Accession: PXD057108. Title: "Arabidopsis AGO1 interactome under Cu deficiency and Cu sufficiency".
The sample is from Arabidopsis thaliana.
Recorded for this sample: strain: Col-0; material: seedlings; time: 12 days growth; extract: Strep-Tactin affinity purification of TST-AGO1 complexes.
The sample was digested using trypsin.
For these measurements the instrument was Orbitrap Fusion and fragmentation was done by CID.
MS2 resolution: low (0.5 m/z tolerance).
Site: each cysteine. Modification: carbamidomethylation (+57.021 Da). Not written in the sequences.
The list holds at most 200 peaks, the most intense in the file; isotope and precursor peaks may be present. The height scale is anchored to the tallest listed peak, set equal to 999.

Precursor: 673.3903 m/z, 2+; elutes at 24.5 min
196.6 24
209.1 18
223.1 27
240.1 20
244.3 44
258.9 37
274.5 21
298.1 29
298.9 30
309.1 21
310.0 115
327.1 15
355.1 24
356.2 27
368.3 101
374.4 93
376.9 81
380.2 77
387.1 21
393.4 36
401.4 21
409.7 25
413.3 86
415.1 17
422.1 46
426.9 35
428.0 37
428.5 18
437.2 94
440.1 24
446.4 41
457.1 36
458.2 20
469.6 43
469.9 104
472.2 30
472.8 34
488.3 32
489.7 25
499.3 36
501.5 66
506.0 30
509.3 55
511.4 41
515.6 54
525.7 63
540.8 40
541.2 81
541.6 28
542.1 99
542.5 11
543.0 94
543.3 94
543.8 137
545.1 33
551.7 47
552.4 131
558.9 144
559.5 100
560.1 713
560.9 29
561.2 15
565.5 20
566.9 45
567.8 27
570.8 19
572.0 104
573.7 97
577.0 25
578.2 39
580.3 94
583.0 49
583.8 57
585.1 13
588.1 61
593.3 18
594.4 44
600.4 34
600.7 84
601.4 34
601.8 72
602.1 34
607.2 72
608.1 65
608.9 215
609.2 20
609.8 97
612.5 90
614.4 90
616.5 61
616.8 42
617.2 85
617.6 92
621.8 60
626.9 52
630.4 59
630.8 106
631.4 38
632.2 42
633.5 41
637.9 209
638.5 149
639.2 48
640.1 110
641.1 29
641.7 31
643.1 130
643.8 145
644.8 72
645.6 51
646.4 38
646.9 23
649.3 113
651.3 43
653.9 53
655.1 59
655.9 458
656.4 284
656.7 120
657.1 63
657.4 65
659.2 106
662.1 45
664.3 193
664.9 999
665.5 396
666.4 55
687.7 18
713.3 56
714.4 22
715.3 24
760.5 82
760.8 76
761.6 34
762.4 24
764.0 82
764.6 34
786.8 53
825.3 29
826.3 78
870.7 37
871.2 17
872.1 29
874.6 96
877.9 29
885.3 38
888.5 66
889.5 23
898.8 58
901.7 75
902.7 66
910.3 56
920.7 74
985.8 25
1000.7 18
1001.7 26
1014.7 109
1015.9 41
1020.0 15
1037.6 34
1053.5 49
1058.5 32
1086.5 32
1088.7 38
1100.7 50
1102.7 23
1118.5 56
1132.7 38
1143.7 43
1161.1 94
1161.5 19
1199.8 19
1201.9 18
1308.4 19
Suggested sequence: SVGTLKEADLKGK
Chance of being right: 99%
PTMs: none; Chemical formula: C58H104N16O20; Calculated monoisotopic mass: 1344.7613 Da; Bonds covered: 8 of 12; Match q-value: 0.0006; Measured neutral mass: 1344.766 Da
Labelled peaks: y5 at 560.1, y7 at 760.5, y8 at 888.5, y9 at 1001.7, y10 at 1102.7, y11++ at 580.3, b7 at 715.3, b10 at 1014.7, y6-NH3 at 614.4, precursor-H2O++ at 664.3, y8 isotope at 889.5, b10 isotope at 1015.9